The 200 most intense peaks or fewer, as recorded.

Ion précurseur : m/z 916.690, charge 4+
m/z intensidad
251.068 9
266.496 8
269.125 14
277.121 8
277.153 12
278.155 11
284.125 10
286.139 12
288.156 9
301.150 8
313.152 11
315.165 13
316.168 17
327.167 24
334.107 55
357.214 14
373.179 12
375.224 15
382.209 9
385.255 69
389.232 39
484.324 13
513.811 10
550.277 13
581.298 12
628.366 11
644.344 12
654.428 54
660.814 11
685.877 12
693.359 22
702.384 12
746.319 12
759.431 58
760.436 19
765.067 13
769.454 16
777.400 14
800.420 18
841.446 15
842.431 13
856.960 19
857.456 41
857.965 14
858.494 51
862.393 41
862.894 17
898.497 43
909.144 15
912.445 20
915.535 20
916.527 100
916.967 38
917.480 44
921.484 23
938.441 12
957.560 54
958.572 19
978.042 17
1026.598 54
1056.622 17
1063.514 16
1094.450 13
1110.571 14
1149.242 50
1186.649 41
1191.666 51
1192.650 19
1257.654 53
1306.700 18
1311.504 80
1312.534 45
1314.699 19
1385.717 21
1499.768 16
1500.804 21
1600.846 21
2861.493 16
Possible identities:
1. SMDFEEAERSEPTQALELTEDDIKEDGIVPLR isolated at M+1 - fair, 80%
2. SMDFEEAERSEPTQ[+0.9840]ALELTEDDIKEDGIVPLR - speculative, 5%
From protein: Thioredoxin-like protein 1 (TXNL1, O43396); Location: 203-234; Precursor neutral mass: 3662.731 Da (M+1 peak)
Explained peaks for the leading candidate: 385.26 = y3, 484.32 = y4, 654.43 = y6, 769.45 = y7, 898.50 = y8, 1026.60 = y9, 513.81 = y9++, 800.42 = y14++, 856.96 = y15++, 921.48 = y16++, 1110.57 = y29+++, 334.11 = b3, 1311.50 = b11, 746.32 = b13-H2O++, 286.14 = internal-DGI, 301.15 = internal-TQA, 327.17 = internal-PTQ, 357.21 = internal-DIK, 857.46 = y15++ M+1, 857.97 = y15++ M+2

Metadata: Sample species: Homo sapiens. The proteins were cleaved with trypsin. Fragmentation: HCD.